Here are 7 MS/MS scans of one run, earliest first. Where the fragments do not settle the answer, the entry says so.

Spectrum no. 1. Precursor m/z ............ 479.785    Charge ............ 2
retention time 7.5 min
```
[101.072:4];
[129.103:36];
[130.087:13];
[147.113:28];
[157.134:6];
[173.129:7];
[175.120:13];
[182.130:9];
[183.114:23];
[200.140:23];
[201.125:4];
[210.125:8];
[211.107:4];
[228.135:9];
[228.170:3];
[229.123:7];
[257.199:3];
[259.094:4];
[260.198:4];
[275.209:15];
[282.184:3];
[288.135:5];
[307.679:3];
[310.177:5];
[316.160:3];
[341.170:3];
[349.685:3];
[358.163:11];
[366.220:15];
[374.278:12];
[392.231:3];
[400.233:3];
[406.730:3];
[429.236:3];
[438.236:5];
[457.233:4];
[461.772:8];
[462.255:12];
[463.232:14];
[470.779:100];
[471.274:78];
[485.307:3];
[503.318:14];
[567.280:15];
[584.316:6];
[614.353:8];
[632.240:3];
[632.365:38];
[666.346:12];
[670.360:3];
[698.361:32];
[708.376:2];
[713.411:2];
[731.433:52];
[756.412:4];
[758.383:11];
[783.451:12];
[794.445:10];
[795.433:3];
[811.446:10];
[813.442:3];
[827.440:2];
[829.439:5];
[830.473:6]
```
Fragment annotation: parent-H2O++ at 470.78, parent-NH3++ at 471.27, y6+ at 731.43, y5+ at 632.37, y1-H2O+ at 129.10, y1+ at 147.11, a2+ at 200.14, b5-H2O+ at 567.28, y6++ at 366.22, y2+ at 275.21, y4+ at 503.32, y1-NH3+ at 130.09, b6-H2O+ at 666.35, y3+ at 374.28, internal VEE at 358.16, b7-H2O+ at 794.45, b2+ at 228.14, y5-H2O+ at 614.35, b2-H2O+ at 210.13, b4-H2O+ at 438.24, b3-NH3+ at 310.18, internal VVEE at 457.23, a1+ at 101.07, internal EE at 259.09, b2-NH3+ at 211.11, internal VK at 228.17, y2-H2O+ at 257.20, y5-H2O++ at 307.68, b7-NH3+ at 795.43, b7++ at 406.73, y4-H2O+ at 485.31
Sequence: QVVEEVKK (confident)
Molecular formula: C42H75N11O14
Bonds covered: 6 of 7
Organism: Nitratidesulfovibrio vulgaris

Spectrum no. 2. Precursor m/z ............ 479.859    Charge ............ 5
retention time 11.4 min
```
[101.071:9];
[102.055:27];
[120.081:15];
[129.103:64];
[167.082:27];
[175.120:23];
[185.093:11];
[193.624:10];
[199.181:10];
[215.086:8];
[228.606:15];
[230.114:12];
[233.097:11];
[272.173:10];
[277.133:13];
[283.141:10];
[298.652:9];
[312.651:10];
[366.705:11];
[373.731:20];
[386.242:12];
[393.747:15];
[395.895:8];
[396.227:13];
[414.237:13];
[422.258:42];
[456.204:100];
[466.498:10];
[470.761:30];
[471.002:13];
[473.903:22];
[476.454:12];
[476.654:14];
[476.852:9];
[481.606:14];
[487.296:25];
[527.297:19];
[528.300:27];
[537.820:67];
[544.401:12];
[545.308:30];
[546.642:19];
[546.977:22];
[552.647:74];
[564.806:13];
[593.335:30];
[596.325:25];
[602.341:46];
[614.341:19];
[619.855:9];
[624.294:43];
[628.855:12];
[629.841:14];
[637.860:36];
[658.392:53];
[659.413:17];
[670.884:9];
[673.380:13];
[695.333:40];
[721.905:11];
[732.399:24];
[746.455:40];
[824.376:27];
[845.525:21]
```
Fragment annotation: none
Sequence: no confident match

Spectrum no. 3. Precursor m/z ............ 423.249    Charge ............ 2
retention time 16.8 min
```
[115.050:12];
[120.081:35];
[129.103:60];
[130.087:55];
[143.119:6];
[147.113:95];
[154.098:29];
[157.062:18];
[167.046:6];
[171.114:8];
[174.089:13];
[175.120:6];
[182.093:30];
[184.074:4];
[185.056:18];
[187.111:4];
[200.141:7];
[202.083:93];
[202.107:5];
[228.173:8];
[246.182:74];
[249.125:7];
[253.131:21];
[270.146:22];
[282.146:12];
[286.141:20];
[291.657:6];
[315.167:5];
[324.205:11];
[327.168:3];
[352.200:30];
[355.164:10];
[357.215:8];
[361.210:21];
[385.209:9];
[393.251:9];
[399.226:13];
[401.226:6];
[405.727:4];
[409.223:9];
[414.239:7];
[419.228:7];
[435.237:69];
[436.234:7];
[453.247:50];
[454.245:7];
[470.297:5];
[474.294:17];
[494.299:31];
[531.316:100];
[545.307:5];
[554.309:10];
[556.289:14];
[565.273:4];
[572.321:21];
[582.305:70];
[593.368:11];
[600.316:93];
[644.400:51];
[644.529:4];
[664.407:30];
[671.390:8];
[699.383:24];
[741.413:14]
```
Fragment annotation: none
Sequence: no reliable match
Seems to contain ions of: SNIGIDVK (2+, m/z 423.24): y1+ at 147.11, b2+ at 202.08, y2+ at 246.18, b3+ at 315.17, y3+ at 361.21, y4+ at 474.29, y5+ at 531.32, y6+ at 644.40

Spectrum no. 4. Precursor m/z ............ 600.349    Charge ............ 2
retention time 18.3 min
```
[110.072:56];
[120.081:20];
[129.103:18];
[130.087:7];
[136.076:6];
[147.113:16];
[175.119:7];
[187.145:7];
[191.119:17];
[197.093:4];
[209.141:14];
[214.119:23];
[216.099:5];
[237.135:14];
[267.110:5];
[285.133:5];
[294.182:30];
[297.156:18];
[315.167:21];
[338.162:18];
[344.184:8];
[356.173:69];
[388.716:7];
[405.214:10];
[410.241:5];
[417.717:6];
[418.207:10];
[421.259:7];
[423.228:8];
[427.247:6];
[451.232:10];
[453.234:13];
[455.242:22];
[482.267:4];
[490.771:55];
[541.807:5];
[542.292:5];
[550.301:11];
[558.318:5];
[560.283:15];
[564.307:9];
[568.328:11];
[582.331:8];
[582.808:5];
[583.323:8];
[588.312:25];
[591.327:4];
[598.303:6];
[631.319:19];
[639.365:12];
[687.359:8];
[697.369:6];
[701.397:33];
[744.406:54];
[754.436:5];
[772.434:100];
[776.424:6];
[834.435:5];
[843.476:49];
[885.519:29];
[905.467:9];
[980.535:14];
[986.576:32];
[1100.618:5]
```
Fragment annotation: y6+ at 772.43, y5+ at 701.40, y8+ at 986.58, y7+ at 885.52, y4+ at 588.31, b2+ at 214.12, b3+ at 315.17, b3-H2O+ at 297.16, y3+ at 418.21, y1+ at 175.12, y9+ at 1100.62, y9-H2O++ at 541.81, b4-H2O+ at 410.24, y9-NH3++ at 542.29, b5-NH3+ at 482.27, b2-NH3+ at 197.09
Sequence: VNTIAIK[Acetyl]NER (probable)
Molecular formula: C51H90N16O17
Bonds covered: 8 of 9
Organism: Nitratidesulfovibrio vulgaris
Probable co-eluting peptide: AFHVLAHEFK (2+, m/z 599.83): y1+ at 147.11, y2+ at 294.18, b3+ at 356.17, y3+ at 423.23, b4+ at 455.24, y4+ at 560.28, b5+ at 568.33, y5+ at 631.32, b6+ at 639.37, y6+ at 744.41, b7+ at 776.42, y7+ at 843.48, b8+ at 905.47, y8+ at 980.54

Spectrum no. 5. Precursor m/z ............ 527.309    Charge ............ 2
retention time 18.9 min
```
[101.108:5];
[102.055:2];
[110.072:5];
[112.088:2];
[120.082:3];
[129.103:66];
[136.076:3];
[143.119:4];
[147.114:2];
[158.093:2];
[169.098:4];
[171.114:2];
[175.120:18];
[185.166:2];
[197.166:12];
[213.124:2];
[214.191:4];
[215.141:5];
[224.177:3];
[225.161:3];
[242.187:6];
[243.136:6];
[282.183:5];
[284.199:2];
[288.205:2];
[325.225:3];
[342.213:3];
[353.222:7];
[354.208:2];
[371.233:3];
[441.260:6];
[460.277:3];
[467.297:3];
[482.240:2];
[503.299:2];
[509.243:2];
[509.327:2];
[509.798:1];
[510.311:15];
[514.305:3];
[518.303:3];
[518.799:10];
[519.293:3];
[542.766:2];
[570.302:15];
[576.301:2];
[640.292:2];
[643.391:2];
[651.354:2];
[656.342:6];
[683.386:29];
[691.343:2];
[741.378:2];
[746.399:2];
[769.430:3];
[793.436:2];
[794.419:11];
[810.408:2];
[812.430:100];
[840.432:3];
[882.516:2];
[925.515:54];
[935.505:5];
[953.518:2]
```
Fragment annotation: y6+ at 812.43, y1-H2O+ at 129.10, y7+ at 925.52, b6+ at 794.42, parent-NH3++ at 518.80, b2+ at 242.19, a1+ at 101.11, a2+ at 214.19, b2-H2O+ at 224.18, parent-H2O++ at 518.30, immonium Y at 136.08, b4+ at 519.29, b2-NH3+ at 225.16, immonium F at 120.08, y1+ at 147.11
Sequence: KLNYQFLK (likely)

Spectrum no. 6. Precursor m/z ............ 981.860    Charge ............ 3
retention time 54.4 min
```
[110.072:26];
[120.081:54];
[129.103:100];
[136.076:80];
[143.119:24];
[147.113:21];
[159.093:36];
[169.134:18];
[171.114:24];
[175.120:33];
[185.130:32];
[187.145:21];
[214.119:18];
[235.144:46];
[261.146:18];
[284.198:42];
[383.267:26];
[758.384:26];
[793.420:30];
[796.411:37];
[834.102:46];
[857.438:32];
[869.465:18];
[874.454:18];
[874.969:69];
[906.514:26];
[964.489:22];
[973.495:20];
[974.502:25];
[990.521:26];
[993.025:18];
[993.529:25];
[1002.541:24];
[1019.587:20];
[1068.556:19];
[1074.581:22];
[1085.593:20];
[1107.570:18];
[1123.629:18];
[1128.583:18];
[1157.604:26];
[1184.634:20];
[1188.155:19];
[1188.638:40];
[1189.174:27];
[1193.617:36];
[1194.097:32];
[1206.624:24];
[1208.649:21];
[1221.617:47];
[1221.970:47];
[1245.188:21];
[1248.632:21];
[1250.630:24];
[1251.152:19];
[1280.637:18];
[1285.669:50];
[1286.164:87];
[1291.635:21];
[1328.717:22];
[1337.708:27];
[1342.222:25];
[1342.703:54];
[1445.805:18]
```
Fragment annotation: none
Sequence: unassigned

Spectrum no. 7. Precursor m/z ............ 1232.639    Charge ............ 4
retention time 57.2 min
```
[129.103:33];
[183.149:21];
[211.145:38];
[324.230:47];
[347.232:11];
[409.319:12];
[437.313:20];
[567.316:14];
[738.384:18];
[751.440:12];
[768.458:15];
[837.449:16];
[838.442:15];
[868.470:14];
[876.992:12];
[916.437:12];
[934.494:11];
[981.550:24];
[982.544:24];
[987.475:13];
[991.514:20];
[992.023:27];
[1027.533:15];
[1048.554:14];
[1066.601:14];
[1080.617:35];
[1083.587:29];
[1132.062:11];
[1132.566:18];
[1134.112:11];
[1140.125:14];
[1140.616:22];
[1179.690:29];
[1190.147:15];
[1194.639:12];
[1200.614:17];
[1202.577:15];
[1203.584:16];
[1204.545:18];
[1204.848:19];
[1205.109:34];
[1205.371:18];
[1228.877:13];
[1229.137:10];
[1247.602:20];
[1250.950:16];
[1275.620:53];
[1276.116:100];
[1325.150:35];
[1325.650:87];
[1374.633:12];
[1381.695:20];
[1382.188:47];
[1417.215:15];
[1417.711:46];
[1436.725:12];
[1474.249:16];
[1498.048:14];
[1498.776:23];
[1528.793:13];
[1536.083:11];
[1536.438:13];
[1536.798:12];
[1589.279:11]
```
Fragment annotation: none
Sequence: unidentified

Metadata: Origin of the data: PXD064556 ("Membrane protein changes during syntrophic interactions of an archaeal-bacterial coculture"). Organisms in this study: Nitratidesulfovibrio vulgaris str. Hildenborough and Methanococcus maripaludis S2. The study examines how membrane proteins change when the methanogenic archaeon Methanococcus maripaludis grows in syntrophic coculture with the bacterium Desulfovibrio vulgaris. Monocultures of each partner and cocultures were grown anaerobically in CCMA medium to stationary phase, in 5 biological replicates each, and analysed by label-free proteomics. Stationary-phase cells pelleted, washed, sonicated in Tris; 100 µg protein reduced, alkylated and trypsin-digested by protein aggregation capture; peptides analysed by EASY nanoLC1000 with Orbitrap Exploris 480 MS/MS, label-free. Experimental condition: material: whole cells; medium: CCMA medium, anaerobic, 37 °C; time: stationary phase. Digestion of the proteins employed trypsin. The fragmentation method was HCD, and the measurements were made on Orbitrap Exploris 480.